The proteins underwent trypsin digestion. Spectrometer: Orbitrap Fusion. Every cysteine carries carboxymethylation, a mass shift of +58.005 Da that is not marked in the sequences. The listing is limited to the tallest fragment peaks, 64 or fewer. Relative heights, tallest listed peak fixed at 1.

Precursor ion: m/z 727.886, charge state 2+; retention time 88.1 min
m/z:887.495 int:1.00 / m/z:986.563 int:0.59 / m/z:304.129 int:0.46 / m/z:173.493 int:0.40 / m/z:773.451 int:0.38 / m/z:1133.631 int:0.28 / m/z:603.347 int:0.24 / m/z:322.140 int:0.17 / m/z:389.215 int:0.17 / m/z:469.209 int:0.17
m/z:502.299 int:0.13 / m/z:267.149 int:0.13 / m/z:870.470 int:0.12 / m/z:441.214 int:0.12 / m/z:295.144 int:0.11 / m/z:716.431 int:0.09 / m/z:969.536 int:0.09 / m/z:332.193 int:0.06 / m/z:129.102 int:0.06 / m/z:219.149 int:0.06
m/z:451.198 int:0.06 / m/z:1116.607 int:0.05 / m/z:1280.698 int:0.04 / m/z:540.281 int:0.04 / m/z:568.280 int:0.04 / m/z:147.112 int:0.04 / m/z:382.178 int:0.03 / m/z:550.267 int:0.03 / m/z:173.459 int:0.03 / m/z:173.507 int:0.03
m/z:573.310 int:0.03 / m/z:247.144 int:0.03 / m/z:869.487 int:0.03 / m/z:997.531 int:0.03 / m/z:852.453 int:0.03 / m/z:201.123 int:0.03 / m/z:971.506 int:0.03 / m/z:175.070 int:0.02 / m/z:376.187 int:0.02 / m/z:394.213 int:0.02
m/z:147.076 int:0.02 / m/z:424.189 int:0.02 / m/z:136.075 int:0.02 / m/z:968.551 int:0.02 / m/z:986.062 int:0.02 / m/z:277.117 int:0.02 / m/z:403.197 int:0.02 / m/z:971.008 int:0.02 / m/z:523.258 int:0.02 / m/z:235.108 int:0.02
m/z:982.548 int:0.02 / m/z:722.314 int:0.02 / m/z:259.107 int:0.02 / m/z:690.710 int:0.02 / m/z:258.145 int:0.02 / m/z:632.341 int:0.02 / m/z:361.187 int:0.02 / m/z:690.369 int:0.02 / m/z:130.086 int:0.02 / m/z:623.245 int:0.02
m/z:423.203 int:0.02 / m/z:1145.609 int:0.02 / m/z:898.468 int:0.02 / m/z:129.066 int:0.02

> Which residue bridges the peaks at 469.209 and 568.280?
The observed gap, 99.071, agrees with the residue mass of valine (V), 99.068.

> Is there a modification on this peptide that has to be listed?
No modifications to list.

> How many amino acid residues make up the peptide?
Residues: 14.

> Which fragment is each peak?
y1 +K at 147.112; y3 +GQ at 332.193; y4 +G at 389.215; y5 +L at 502.299; y6 +T at 603.347; y7 +L at 716.431; y8 +G at 773.451; y9 +N at 887.495; y10 +V at 986.563; y11 +F at 1133.631; y12 +F at 1280.698; b2 +SS at 175.070; b3 +F at 322.140; b4 +F at 469.209; b5 +V at 568.280; y1-H2O at 129.102; y1-NH3 at 130.086; y2-NH3 at 258.145; y9-H2O at 869.487; y9-NH3 at 870.470; y10-H2O at 968.551; y10-NH3 at 969.536; y11-NH3 at 1116.607; y12-NH3²⁺ at 632.341; b3-H2O at 304.129; b4-H2O at 451.198; b5-H2O at 550.267; b7-NH3 at 722.314; a2 at 147.076; a4 at 441.214; a5 at 540.281; int. FV-CO at 219.149; int. SF at 235.108; int. FV at 247.144; int. FF-CO at 267.149; int. FF at 295.144; int. FVN at 361.187; int. SFF at 382.178; int. FFV at 394.213

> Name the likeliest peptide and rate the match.
  SSFFVNGLTLGGQK: almost certain